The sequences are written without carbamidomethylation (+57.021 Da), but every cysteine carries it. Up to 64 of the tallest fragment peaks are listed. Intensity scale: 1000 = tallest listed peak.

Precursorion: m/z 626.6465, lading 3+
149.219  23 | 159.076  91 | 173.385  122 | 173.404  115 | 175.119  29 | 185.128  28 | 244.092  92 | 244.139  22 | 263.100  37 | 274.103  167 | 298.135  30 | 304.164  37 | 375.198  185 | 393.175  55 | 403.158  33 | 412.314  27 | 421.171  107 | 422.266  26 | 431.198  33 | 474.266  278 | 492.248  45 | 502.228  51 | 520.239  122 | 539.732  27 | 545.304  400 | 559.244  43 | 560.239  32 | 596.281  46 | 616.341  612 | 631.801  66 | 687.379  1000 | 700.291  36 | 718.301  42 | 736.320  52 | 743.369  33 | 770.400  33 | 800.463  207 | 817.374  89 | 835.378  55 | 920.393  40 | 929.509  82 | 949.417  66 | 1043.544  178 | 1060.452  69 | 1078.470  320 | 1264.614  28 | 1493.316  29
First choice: SADFVN(deam)TVNEIAAAVAER
Match probability: 0.95
Elemental formula: C80H128N22O30; Monoisotopic mass: 1876.9167 Da; Matched intensity: 85%; Cleavages seen: 15 of 17; Protein match: Elongation factor Ts (tsf, A0A0D8FVW0); Position in protein: 87-104; Neutral mass: 1876.918 Da; Order not shown by the fragments: S1-A2, N6-T7
What each peak is: 175.119 is y1+; 304.164 is y2+; 375.198 is y3+; 474.266 is y4+; 545.304 is y5+; 616.341 is y6+; 687.379 is y7+; 800.463 is y8+; 929.509 is y9+; 1043.544 is y10+; 159.076 is b2+; 274.103 is b3+; 421.171 is b4+; 520.239 is b5+; 736.320 is b7+; 835.378 is b8+; 949.417 is b9+; 1078.470 is b10+; 403.158 is b4-H2O+; 502.228 is b5-H2O+; 718.301 is b7-H2O+; 817.374 is b8-H2O+; 1060.452 is b10-H2O+; 393.175 is a4+; 492.248 is a5+; 185.128 is internal IA; 244.092 is internal NE; 263.100 is internal DF

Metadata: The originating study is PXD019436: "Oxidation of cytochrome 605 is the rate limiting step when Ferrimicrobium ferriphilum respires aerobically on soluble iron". Organism(s): Ferrimicrobium acidiphilum DSM 19497. The sample: run type: fraction series; strain: DSM 19497; material: cells; fraction: basic reverse phase fraction 11. Enzymatic digestion was performed using trypsin. MS/MS on Orbitrap Fusion, fragmentation by HCD.